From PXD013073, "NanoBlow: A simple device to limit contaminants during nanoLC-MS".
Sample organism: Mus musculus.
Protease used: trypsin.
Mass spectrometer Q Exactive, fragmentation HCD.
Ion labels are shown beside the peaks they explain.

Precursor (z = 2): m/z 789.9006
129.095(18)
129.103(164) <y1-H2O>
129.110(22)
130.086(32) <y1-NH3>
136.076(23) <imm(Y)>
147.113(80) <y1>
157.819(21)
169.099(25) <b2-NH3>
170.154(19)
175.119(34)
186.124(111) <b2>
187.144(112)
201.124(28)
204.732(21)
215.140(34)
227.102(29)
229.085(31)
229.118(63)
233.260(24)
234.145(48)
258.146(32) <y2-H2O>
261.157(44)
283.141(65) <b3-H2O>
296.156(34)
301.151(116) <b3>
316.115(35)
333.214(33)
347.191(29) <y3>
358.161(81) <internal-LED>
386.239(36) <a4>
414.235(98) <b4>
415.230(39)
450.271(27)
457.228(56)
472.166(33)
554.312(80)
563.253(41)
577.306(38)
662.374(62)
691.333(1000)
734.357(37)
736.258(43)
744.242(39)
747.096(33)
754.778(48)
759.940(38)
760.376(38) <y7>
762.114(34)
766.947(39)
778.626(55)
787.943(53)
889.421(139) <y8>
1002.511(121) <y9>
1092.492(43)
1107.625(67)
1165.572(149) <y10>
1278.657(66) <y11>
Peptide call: GKDLYLEDQGLAEK
Assignment confidence: high, 90%
Calculated monoisotopic mass: 1577.7937 Da
Matched intensity: 35%
Backbone bonds with an ion: 8 of 13
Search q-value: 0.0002
Observed mass: 1577.787 Da
Residues whose order the peaks leave open: G1-K2, D8-L11, A12-E13